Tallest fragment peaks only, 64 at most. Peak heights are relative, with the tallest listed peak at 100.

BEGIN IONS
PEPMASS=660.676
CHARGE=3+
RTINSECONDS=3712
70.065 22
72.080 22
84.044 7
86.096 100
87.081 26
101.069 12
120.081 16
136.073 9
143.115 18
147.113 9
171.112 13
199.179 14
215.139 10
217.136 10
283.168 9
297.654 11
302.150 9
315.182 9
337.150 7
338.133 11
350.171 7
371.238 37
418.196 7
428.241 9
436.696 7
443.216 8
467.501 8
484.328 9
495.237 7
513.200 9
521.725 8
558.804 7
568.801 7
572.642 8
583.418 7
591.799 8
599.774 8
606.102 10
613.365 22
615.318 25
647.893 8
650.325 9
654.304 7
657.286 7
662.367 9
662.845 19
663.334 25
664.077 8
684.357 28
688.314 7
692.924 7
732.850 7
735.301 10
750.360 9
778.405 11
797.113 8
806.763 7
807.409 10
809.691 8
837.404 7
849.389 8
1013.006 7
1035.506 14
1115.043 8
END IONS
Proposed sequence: GLEDHLLQEFNAEIPVR
Estimated probability: 0.90
Also possible: none in contention
Chemical formula: C88H138N24O28 | Monoisotopic mass: 1979.0112 Da | Backbone bonds with an ion: 5 of 16 | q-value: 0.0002 | Taxon: Methylotuvimicrobium alcaliphilum | Order not shown by the fragments: G1-L2, E3-L7, Q8-E9, F10-A12, E13-I14, P15-R17
Peak annotations: imm P = 70.065 | imm V = 72.080 | imm E-H2O = 84.044 | imm L/I = 86.096 | imm Q = 101.069 | imm F = 120.081 | a2 = 143.115 | b2 = 171.112 | y3 = 371.238 | y5 = 613.365 | b7 = 778.405 | b9 = 1035.506

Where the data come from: Species: Methylotuvimicrobium alcaliphilum 20Z. Recorded for this sample: material: cells; medium: Pi medium with methane. Proteins were digested with trypsin. Tandem mass spectra were obtained on 6550 iFunnel Q-TOF LC/MS.